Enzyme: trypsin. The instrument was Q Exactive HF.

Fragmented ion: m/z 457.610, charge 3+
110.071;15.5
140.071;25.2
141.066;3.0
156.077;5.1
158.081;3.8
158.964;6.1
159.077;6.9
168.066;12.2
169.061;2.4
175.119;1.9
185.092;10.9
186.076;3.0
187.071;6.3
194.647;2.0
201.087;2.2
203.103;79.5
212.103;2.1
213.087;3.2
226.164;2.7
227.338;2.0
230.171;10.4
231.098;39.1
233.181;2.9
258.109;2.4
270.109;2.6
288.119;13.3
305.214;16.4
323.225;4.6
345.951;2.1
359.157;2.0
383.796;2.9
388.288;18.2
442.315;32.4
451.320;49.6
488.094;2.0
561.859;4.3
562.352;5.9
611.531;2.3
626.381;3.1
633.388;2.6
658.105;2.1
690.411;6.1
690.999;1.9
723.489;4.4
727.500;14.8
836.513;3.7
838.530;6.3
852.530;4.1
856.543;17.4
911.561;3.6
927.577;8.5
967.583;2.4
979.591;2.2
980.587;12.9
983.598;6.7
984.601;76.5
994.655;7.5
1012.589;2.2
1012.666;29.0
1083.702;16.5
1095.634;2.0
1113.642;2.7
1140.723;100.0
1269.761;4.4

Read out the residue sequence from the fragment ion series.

Neutral precursor mass: 1369.808 Da, from m/z 457.610 at charge 3+.

Start at 19.018 (water plus a proton) and follow the y series from the C-terminus:
y1 451.320: +432.302 = K(+304.21)
y3 1012.666: +561.346 = perhaps E + K(+304.21) (order unknown)
y4 1083.702: +71.036 = A
y5 1140.723: +57.021 = G
y6 1269.761: +129.038 = E
Whole peptide (MH+) minus the last y ion: 101.05 = T

b-ion series, N-terminus onward, starting at 1.007 (a proton):
b2 231.098: +230.091 = perhaps E + T, or M + V (order unknown)
b3 288.119: +57.021 = G
b4 359.157: +71.038 = A
Gap between the last b ion and the whole peptide (MH+, less water): 993.65 = residues left unassigned

From these steps alone: TEGA<gap 561.346>K[+304.2071].

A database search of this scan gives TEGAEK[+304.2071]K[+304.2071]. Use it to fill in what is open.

561.346 = EK[+304.2071] (calculated 561.345)
The whole peptide comes to 1369.806 Da, against 1369.808 measured.

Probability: 0.99
Assignments:
159.077 internal EG-CO
169.061 internal EG-H2O
187.071 internal EG
201.087 internal AE
203.103 a_2
213.087 b_2-H2O
226.164 y_1++
231.098 b_2
258.109 internal EGA
270.109 b_3-H2O
288.119 b_3
305.214 cleaved tag
359.157 b_4
442.315 y_2++
451.320 y_1
561.859 y_5-H2O++
562.352 y_5-NH3++
626.381 y_6-H2O++
633.388 internal AEK[+304.2071]
690.411 internal GAEK[+304.2071]
994.655 y_3-H2O
1012.666 y_3
1083.702 y_4
1140.723 y_5
1269.761 y_6